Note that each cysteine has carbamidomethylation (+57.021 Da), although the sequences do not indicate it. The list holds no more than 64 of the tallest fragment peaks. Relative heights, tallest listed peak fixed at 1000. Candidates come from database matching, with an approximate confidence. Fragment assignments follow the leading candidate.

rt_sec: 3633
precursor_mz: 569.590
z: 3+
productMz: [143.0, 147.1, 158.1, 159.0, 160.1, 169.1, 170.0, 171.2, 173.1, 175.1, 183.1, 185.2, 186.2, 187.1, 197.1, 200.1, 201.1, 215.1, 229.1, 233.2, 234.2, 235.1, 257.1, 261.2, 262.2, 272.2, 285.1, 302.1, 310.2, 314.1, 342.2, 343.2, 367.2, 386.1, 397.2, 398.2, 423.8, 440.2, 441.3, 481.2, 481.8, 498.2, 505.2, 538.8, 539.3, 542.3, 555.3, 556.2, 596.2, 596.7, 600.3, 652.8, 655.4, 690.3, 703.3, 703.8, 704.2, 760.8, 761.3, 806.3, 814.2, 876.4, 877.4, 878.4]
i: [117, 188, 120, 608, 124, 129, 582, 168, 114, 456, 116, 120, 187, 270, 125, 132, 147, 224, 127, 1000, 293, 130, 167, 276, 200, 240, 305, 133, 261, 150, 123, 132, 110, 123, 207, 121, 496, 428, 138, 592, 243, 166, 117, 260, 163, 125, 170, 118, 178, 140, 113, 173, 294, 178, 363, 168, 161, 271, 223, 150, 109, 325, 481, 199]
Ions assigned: [(175.1, "y1"), (505.2, "y4"), (690.3, "y6"), (423.8, "y7²⁺"), (481.2, "y8²⁺"), (538.8, "y9²⁺"), (596.2, "y10²⁺"), (652.8, "y11²⁺"), (703.3, "y12²⁺"), (760.8, "y13²⁺"), (302.1, "b2"), (158.1, "y1-NH3"), (498.2, "b4-H2O"), (159.0, "imm W")]
Match: WDTLDDDRANGCIR
ID confidence: 0.99
Modified residues: only the fixed ones | Backbone bonds with an ion: 10 of 13 | From protein: Dihydroxy-acid dehydratase (ilvD, Q8XAV1) | Position in protein: 397-410 | Measured neutral mass: 1705.748 Da | Stretches of unproven order: A9-N10, G11-I13

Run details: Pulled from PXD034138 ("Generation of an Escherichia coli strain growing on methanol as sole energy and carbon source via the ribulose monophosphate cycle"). Sample organism: Escherichia coli. Recorded for this sample: material: cells. Cleaved with trypsin. Instrument | Orbitrap Fusion Lumos. Fragment masses are of low resolution, good to about 0.5 m/z.